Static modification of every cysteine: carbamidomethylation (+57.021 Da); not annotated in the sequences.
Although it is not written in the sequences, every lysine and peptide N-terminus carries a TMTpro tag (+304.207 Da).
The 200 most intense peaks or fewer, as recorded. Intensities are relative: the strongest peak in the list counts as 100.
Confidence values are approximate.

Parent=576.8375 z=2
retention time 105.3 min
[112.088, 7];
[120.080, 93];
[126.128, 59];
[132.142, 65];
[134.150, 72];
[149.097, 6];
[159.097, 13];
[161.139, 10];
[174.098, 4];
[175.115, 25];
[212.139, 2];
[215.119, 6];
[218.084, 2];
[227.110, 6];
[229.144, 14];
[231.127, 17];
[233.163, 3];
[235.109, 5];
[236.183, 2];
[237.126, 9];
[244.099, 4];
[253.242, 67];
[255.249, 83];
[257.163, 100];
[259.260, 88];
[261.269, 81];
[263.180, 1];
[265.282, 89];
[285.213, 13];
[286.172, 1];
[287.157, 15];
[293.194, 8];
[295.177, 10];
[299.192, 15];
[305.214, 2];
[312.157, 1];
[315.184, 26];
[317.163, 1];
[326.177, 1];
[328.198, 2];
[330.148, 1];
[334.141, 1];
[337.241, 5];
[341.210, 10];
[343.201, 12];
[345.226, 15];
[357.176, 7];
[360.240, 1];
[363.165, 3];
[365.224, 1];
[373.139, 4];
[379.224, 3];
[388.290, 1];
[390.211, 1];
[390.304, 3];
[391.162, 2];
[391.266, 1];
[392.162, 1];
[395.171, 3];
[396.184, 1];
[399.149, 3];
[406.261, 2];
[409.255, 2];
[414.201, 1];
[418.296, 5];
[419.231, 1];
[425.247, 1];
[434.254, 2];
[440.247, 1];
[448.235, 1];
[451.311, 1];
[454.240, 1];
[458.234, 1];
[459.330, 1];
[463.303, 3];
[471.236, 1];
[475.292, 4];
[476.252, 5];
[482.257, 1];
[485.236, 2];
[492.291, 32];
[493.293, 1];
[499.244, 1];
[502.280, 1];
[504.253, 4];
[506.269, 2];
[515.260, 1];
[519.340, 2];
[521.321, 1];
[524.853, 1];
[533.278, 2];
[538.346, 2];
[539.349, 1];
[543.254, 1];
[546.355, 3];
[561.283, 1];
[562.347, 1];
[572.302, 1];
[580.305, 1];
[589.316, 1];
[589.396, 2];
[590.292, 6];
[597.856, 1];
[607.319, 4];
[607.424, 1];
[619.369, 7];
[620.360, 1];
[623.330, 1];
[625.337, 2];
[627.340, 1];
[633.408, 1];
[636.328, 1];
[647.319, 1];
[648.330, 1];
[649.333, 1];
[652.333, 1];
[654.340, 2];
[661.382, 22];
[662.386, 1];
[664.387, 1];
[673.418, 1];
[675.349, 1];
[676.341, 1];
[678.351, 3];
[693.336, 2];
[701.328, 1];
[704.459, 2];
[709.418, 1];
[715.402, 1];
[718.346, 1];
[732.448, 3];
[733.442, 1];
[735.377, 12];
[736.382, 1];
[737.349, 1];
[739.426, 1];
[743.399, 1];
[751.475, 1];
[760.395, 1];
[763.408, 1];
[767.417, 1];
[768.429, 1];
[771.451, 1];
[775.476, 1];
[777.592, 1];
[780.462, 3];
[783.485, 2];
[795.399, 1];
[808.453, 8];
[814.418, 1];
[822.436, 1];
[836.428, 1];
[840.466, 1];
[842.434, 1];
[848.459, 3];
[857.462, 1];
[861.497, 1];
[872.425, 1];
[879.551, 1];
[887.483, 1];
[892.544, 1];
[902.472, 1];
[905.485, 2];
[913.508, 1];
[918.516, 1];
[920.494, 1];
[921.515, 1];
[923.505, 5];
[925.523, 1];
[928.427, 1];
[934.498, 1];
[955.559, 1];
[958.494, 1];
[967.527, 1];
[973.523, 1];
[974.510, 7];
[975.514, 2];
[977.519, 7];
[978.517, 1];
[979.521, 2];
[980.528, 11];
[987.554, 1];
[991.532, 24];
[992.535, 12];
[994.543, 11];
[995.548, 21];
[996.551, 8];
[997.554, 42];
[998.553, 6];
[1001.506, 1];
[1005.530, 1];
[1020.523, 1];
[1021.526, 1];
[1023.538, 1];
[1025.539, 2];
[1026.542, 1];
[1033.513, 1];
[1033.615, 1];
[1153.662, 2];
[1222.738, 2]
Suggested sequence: IGADFLGR, good
Molecular formula: C46[13C]7H86N12[15N]2O14 | Monoisotopic mass: 1151.6623 Da | Precursor error: -1.6 ppm | Explained intensity: 28% | Cleavages seen: 5 of 7 | Precursor neutral mass: 1151.660 Da
Ions assigned:
- 120.080: imm(F)
- 134.150: tag reporter
- 132.142: tag reporter
- 126.128: tag reporter
- 492.291: y4
- 661.382: b4
- 345.226: y3
- 735.377: y7
- 808.453: b5
- 112.088: imm(R-17)
- 590.292: y5-17
- 418.296: b1
- 607.319: y5
- 546.355: b3
- 678.351: y6
- 390.304: a1
- 328.198: y3-17
- 305.214: intact tag
- 736.382: y7 isotope
- 718.346: y7-17
- 662.386: b4 isotope
- 493.293: y4 isotope

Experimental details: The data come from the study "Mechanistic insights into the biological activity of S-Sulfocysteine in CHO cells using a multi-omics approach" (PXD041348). The specimen is from Cricetulus griseus. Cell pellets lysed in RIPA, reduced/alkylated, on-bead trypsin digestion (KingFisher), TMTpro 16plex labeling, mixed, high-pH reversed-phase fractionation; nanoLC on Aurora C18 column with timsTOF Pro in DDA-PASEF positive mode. Recorded for this sample: run type: fraction series; strain: CHO-K1 GS; material: cells; extract: tryptic peptides, high pH reversed-phase fraction; fraction: fraction 3. The peptides come from proteins digested with trypsin. The measurements were made on timsTOF Pro.